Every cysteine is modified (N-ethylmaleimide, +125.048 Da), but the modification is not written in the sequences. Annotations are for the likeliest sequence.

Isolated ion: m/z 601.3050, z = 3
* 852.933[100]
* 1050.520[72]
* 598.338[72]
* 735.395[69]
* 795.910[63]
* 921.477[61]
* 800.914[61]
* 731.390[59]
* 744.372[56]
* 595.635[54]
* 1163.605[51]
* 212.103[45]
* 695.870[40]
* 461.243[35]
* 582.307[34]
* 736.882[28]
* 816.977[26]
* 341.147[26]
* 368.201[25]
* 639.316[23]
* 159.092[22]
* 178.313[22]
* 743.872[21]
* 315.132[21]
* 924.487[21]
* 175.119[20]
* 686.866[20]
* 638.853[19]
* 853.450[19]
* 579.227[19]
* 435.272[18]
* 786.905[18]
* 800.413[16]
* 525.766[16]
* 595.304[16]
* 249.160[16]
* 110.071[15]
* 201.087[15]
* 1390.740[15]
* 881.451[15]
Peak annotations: y(1) +R 175.119 | y(3) +IF 435.272 | y(4) +Y 598.338 | y(5) +H 735.395 | y(5)²⁺ 368.201 | y(6) +W 921.477 | y(6)²⁺ 461.243 | y(7) +E 1050.520 | y(7)²⁺ 525.766 | y(8) +L 1163.605 | y(8)²⁺ 582.307 | y(9)²⁺ +I 638.853 | y(10) +N 1390.740 | y(10)²⁺ 695.870 | y(11)²⁺ +A 731.390 | y(12)²⁺ +E 795.910 | y(13)²⁺ +N 852.933 | b(2) +PN 212.103 | b(3) +E 341.147 | b(6) +ANI 639.316 | b(8) +LE 881.451 | y(10)-H2O²⁺ 686.866 | y(12)-H2O²⁺ 786.905 | a(8) 853.450 | prec-H2O³⁺ 595.304 | prec-NH3³⁺ 595.635 | int. EA 201.087 | int. NEA 315.132 | imm(H) 110.071 | imm(W) 159.092
Proposed peptide: PNEANILEWHYIFR (very strong, 99%)
Modifications: none; Chemical formula: C85H120N22O22; Monoisotopic mass: 1800.8948 Da; Precursor error: -0.9 ppm; Matched intensity: 79%; Bond coverage: 12 of 13; Order not shown by the fragments: I12-F13

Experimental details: The study covers Yarrowia lipolytica and Rhodotorula toruloides. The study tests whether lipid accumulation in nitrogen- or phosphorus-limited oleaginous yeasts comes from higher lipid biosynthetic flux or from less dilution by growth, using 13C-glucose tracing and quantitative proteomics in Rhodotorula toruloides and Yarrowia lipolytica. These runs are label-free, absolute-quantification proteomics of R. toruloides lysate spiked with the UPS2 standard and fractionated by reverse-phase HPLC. The sample: strain: IFO0880; material: cells; method: label-free data-dependent acquisition, Orbitrap Fusion Lumos. Digestion of the proteins employed trypsin. Spectra were acquired by HCD fragmentation.